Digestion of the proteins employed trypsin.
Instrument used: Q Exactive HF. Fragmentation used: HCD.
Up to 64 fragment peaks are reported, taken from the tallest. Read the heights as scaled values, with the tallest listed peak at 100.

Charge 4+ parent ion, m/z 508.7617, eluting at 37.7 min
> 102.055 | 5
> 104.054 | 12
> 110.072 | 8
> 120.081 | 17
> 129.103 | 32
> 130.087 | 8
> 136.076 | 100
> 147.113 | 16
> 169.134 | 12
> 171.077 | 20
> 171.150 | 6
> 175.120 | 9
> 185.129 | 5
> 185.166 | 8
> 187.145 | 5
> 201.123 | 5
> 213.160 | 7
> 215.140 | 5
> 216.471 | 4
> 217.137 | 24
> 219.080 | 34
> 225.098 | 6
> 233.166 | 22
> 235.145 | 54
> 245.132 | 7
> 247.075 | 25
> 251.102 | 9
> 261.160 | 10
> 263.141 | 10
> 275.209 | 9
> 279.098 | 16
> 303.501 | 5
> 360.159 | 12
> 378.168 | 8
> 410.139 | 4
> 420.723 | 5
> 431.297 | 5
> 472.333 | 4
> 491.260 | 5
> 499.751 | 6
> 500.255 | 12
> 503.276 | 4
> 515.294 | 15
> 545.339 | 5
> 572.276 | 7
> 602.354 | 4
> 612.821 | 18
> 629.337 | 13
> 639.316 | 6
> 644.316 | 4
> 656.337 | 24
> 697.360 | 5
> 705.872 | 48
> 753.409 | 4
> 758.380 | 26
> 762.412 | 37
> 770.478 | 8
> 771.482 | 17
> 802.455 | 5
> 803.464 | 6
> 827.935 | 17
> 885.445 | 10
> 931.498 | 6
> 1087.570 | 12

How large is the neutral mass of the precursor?
The m/z less the proton mass (1.00728), all multiplied by 4, is 2031.018 Da.

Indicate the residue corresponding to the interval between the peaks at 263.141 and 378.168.
Difference 115.027, in line with aspartate (D) (residue mass 115.027).

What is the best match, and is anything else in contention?
VYDMIVSHGVEEQNGVKK (0.99)

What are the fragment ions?
102.06: imm. E | 104.05: imm. M | 110.07: imm. H | 129.10: y1-H2O | 130.09: y1-NH3 | 136.08: imm. Y | 147.11: y1 | 185.17: IV-CO internal | 213.16: IV internal | 219.08: DM-CO internal | 225.10: SH internal | 235.15: a2 | 245.13: b2-H2O | 247.08: DM internal | 251.10: YD-CO internal | 263.14: b2 | 275.21: y2 | 279.10: YD internal | 360.16: b3-H2O | 378.17: b3 | 410.14: YDM internal | 431.30: y4 | 545.34: y5 | 612.82: y11++ | 656.34: y12++ | 697.36: y13-NH3++ | 705.87: y13++ | 753.41: y14-H2O++ | 762.41: y14++ | 802.46: y7 | 827.94: y15++ | 885.45: y16++ | 931.50: y8 | 1087.57: y10

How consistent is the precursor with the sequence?
The deviation from the calculated m/z of 508.7597 is +4.0 ppm.

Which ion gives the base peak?
m/z 136.076 is imm. Y: the immonium ion of tyrosine.